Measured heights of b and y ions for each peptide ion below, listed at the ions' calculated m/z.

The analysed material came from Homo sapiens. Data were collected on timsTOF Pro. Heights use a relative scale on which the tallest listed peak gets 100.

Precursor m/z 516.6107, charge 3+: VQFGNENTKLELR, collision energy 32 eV
530.330 100 y4
660.849 94 y11++
759.472 81 y6
873.515 51 y7
1002.558 25 y8

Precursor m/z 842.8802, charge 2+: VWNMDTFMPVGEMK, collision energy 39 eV
286.155 84 b2
400.198 70 b3
464.217 75 y4
531.238 54 b4
563.286 39 y5
646.265 48 b5
660.339 100 y6
747.313 65 b6
791.379 45 y7
938.447 23 y8
1025.422 24 b8
1039.495 61 y9
1122.475 29 b9
1154.522 17 y10
1285.562 41 y11
1399.605 59 y12

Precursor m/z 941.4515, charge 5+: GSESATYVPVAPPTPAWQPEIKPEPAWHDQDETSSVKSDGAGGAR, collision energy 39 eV
603.284 41 y7
696.284 41 b7
795.352 100 b8
892.405 59 b9
991.473 6 b10
1062.510 57 b11
1150.512 49 y22++
1199.039 48 y23++
1267.134 6 b24++

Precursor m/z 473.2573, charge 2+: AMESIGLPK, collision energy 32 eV
244.166 100 y2
357.250 30 y3
414.271 38 y4
527.355 29 y5
614.387 30 y6
743.430 99 y7
874.470 31 y8

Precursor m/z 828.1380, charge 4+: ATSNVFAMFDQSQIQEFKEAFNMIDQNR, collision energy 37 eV
289.162 85 y2
374.167 73 b4
417.220 62 y3
473.235 88 b5
519.245 57 y8++
532.247 93 y4
620.304 62 b6
645.331 67 y5
691.341 9 b7
756.867 84 y12++
822.381 36 b8
885.417 86 y14++
890.415 38 y7
941.959 100 y15++
1005.989 88 y16++
1037.483 73 y8
1049.505 46 y17++
1108.520 76 y9
1237.563 26 y10

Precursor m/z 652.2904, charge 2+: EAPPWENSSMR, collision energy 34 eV
393.191 100 y3
594.266 61 y5
723.309 52 y6
909.388 54 y7
1006.441 74 y8
1103.494 22 y9

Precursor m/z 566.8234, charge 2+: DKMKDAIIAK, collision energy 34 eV
331.234 100 y3
375.170 71 b3
503.265 63 b4
515.355 73 y5
618.292 53 b5
630.382 78 y6
689.329 97 b6
758.477 48 y7
802.413 42 b7
889.518 50 y8
915.497 58 b8
986.534 78 b9

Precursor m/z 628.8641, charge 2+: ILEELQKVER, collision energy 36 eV
403.230 46 y3
485.261 62 b4
531.325 40 y4
598.345 100 b5
659.383 55 y5
772.468 40 y6
901.510 40 y7
1030.553 41 y8

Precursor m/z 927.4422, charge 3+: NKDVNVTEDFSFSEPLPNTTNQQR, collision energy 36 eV
457.241 62 b4
479.739 81 y8++
545.279 45 y4
584.807 100 y10++
646.327 73 y5
670.352 63 b6
742.339 8 b13++
747.374 42 y6
766.379 76 y13++
771.400 80 b7
958.470 94 y8
1015.469 39 b9
1071.554 55 y9
1162.543 50 y20++
1168.607 77 y10
1249.570 9 b11
1384.682 30 y12
1612.713 35 b14

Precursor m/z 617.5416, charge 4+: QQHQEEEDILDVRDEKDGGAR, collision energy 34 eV
326.146 68 b5++
360.199 76 y4
394.183 70 b3
475.226 69 y5
512.702 100 b8++
551.784 61 y10++
609.297 75 y11++
665.839 65 y12++
722.381 43 y13++
732.834 6 b12++
908.937 79 y16++
973.458 46 y17++